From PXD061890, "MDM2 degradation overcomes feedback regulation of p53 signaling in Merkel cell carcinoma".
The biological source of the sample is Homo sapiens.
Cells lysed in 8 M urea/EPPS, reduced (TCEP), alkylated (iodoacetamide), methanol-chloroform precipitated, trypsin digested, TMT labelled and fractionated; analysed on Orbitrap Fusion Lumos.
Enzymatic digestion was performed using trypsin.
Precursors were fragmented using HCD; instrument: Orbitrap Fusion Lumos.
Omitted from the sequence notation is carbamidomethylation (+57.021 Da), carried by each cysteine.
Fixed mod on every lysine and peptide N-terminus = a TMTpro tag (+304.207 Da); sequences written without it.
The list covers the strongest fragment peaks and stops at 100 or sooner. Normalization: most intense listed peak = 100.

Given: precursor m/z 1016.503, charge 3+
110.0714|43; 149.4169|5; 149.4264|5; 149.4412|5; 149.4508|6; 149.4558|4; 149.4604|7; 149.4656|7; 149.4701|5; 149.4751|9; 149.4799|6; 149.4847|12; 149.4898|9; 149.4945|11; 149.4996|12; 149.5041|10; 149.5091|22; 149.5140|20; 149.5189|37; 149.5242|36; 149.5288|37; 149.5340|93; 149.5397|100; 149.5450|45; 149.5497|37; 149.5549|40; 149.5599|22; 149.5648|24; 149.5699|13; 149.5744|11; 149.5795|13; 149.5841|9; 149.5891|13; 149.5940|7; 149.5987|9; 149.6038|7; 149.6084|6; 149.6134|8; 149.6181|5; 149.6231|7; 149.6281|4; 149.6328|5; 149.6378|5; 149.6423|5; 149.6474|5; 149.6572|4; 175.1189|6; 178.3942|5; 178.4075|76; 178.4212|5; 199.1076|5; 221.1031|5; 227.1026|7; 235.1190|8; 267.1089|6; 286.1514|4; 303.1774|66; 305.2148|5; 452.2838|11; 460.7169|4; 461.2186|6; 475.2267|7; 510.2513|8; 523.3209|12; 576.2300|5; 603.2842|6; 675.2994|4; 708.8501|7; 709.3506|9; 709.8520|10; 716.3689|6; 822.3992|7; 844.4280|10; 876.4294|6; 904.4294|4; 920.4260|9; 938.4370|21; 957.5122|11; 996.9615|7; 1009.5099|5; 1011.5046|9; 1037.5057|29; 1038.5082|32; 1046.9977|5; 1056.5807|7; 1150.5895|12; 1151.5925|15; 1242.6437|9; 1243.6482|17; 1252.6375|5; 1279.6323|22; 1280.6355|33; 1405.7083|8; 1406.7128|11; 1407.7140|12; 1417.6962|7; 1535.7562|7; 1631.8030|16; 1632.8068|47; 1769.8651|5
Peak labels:
y1: 175.12
y2: 303.18
y4: 475.23
y5: 603.28
y6: 716.37
y7: 844.43
y8: 957.51
y9: 1056.58
y11: 1242.64
y12: 1405.71
y14: 1631.80
b1: 452.28
b2: 523.32
b6: 938.44
b7: 1037.51
b8: 1150.59
b9: 1279.63
b10++: 708.85
y2-NH3: 286.15
y15-NH3++: 876.43
b6-H2O: 920.43
a7: 1009.51
int(PEYGE): 576.23
int(PEYGEV): 675.30
H immonium: 110.07
whole tag: 305.21
b10++ isotope: 709.35
b10++ 2nd isotope: 709.85
b7 isotope: 1038.51
b8 isotope: 1151.59
b9 isotope: 1280.64
y12 isotope: 1406.71
y12 2nd isotope: 1407.71
Candidate sequences:
#1 FACN[Ammonia-loss]GTVIEHPEYGEVIQLQGDQR - 70%